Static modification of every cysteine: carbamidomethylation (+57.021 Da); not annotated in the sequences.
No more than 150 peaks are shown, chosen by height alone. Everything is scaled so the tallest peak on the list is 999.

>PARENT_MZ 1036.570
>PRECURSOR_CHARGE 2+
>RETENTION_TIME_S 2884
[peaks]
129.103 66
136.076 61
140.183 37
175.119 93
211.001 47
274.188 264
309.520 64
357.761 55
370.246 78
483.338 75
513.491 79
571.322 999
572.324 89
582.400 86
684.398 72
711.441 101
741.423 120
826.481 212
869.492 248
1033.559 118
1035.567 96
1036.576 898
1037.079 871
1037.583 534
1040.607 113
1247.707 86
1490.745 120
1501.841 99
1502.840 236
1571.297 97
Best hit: KAGLLVEDTLYQGLPAEVR
Match confidence: confident
PTMs: none; Formula: C93H154N24O29; From protein: Volume-regulated anion channel subunit LRRC8E (LRRC8E, Q6NSJ5); Position in protein: 772-790; Neutral mass: 2071.125 Da; Order not fixed by the main ion series: K1-L4, T9-L10, P15-E17
Fragment matches: y5 (571.322) | precursor²⁺ (1036.576) | precursor²⁺ 13C (1037.079) | precursor²⁺ 13C2 (1037.583) | y2 (274.188) | y8 (869.492) | b8 (826.481) | y13 (1490.745) | y7 (741.423) | b10 (1040.607) | b7 (711.441) | b14 (1501.841) | y1 (175.119) | y5 13C (572.324) | b6 (582.400) | b4 (370.246) | b5 (483.338) | y6 (684.398) | Imm-Y (136.076)

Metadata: organism=Homo sapiens. Digestion was done with trypsin. Fragment ions were generated by HCD.